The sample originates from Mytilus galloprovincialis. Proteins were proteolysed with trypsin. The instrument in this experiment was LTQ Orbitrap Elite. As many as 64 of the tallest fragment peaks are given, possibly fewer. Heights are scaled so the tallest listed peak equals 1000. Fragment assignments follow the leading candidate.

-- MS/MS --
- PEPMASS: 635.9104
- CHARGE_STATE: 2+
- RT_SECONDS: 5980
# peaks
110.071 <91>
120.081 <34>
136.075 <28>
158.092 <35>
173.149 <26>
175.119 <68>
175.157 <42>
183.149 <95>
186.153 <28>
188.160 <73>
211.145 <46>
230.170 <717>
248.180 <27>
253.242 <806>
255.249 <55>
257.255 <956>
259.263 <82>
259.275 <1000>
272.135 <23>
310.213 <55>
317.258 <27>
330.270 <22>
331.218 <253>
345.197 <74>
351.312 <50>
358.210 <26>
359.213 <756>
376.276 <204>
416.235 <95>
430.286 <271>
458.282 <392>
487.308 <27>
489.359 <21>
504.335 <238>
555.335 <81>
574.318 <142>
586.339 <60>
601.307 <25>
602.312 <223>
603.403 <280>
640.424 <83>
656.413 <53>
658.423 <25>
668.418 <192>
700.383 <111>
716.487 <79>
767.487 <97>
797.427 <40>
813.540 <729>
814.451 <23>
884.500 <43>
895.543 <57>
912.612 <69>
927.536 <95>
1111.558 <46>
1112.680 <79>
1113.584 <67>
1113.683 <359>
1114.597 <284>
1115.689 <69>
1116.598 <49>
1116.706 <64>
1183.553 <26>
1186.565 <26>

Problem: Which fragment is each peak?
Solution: 376.276 y1 +K[+229.1629], 504.335 y2 +Q, 603.403 y3 +V, 716.487 y4 +I, 813.540 y5 +P, 912.612 y6 +V, 359.213 b1 +[+229.1629]-E, 458.282 b2 +V, 555.335 b3 +P, 668.418 b4 +I, 767.487 b5 +V, 895.543 b6 +Q, 487.308 y2-NH3, 331.218 a1, 430.286 a2, 640.424 a4, 310.213 VPI internal, 230.170 whole tag

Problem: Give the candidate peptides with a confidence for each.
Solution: [+229.1629]-EVPIVQK[+229.1629] - 0.99
Likely interfering peptide: [+229.1629]-DLQNLAVGGR [z=2] - 175.119 y1, 586.339 b3, 700.383 b4, 814.451 y8, 884.500 b6, 927.536 y9